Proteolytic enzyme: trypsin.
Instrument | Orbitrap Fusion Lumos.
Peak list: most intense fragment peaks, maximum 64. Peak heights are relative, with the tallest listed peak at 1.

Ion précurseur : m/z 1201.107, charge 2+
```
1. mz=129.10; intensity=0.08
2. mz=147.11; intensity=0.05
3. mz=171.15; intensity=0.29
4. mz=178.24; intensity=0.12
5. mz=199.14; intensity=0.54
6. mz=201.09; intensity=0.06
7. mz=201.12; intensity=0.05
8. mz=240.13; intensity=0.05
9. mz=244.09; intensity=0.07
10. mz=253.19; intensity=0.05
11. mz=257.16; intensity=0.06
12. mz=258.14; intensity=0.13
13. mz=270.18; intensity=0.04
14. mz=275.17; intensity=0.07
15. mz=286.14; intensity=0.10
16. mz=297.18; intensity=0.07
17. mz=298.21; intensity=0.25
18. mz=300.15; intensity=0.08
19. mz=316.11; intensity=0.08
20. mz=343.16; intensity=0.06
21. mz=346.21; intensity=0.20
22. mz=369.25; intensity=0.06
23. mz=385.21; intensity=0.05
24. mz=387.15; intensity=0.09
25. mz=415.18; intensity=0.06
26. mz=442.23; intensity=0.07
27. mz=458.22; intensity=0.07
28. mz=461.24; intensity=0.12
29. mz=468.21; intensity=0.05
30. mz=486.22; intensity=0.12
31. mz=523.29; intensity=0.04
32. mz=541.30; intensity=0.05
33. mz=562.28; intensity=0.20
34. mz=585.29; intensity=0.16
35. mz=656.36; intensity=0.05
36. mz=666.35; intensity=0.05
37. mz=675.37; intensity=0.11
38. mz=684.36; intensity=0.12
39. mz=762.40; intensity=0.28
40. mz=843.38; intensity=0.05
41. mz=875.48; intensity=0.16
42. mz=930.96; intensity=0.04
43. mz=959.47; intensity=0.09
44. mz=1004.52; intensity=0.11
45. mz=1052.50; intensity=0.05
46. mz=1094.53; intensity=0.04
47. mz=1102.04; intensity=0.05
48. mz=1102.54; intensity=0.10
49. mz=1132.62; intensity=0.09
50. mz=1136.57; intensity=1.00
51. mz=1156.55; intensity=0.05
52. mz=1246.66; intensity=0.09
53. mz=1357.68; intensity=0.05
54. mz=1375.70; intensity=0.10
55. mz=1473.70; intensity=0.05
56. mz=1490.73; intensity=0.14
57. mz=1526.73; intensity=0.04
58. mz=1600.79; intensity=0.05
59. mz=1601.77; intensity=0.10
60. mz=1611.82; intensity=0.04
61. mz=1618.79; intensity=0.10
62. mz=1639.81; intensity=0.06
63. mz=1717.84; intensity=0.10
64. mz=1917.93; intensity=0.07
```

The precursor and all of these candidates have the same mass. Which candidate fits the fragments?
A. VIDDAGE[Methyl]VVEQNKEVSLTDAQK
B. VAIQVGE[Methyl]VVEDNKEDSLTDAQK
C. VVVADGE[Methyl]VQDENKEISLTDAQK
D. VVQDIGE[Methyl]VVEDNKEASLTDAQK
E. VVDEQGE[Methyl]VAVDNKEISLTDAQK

Selected: C, VVVADGE[Methyl]VQDENKEISLTDAQK. Compare the matched b and y ions: 8 for A, 8 for B, 27 for C, 11 for D and 15 for E.

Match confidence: very likely, 90%
Identified fragments: 147.11 [y1]; 275.17 [y2]; 346.21 [y3]; 461.24 [y4]; 562.28 [y5]; 675.37 [y6]; 762.40 [y7]; 875.48 [y8]; 1004.52 [y9]; 1132.62 [y10]; 1246.66 [y11]; 1375.70 [y12]; 1490.73 [y13]; 1618.79 [y14]; 1717.84 [y15]; 930.96 [y16^2]; 1917.93 [y17]; 959.47 [y17^2]; 1052.50 [y19^2]; 1102.04 [y20^2]; 199.14 [b2]; 298.21 [b3]; 369.25 [b4]; 541.30 [b6]; 684.36 [b7]; 1526.73 [b14]; 1639.81 [b15]; 129.10 [y1-H2O]; 257.16 [y2-H2O]; 258.14 [y2-NH3]; 1357.68 [y12-H2O]; 1473.70 [y13-NH3]; 1600.79 [y14-H2O]; 1601.77 [y14-NH3]; 523.29 [b6-H2O]; 666.35 [b7-H2O]; 171.15 [a2]; 656.36 [a7]; 1611.82 [a15]; 201.09 [internal-GE[Methyl]]; 201.12 [internal-IS]; 244.09 [internal-QD]; 270.18 [internal-VVA]; 286.14 [internal-VAD]; 300.15 [internal-GE[Methyl]V]; 316.11 [internal-DGE[Methyl]]; 343.16 [internal-VQD]; 385.21 [internal-VVAD]; 387.15 [internal-ADGE[Methyl]]; 415.18 [internal-DGE[Methyl]V]; 486.22 [internal-E[Methyl]VQD]; 1102.54 [y20^2 13C]